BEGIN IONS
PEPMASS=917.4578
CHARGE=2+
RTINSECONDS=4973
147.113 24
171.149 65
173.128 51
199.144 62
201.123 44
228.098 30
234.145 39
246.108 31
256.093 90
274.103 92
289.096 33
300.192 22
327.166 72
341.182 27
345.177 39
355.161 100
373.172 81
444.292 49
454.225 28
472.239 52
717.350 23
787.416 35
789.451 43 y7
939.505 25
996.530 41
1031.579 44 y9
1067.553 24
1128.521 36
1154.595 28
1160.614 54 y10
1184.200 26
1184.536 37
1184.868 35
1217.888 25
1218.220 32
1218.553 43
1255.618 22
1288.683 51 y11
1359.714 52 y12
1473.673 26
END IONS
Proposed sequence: SVC[+57.0215]QAQELETSLAELR (prob. 0.90)
Modifications: carbamidomethylation on C3; Precursor mass error: +3.9 ppm; Share of listed intensity explained: 14%; Bonds covered: 5 of 15; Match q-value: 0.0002

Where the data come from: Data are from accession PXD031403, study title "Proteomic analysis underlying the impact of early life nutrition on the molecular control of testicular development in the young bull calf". The material is from Bos taurus. Conditions of this sample: material: testes parenchyma. Digest: trypsin. Instrument: Q Exactive (fragmentation by HCD).